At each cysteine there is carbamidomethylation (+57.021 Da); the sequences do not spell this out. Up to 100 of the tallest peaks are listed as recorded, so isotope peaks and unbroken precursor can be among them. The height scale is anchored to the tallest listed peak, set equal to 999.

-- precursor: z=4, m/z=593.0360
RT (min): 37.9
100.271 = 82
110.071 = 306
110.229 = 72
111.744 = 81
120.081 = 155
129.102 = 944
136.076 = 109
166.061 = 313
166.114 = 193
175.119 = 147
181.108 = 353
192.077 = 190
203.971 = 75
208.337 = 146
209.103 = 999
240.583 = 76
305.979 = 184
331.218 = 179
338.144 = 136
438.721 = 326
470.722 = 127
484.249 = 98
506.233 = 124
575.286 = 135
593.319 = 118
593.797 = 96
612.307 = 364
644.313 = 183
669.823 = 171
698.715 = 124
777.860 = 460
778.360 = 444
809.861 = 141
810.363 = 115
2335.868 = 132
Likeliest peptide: AHESVVKSEDFSLP[+15.9949]AYM[+15.9949]DRR
Confidence: very weak
Ion assignments: y1 = 175.119; y2 = 331.218; y2++ = 166.114; y7++ = 470.722; y10++ = 644.313; y13++ = 809.861; b2 = 209.103; b3 = 338.144; b9++ = 484.249; y7-CH4SO++ = 438.721; y10-CH4SO++ = 612.307; y13-CH4SO++ = 777.860; b5-H2O = 506.233; a2 = 181.108; imm H = 110.071; imm F = 120.081; imm Y = 136.076; y13-CH4SO++ M+1 = 778.360; y13++ M+1 = 810.363

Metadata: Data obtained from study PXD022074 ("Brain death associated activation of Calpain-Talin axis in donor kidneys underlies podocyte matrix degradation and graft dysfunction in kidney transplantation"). Organism of origin: Homo sapiens. Recorded for this sample: run type: fraction series; material: kidney cortex biopsy, pooled; fraction: gel slice 22. Digest: trypsin. Analysis was carried out on Q Exactive HF.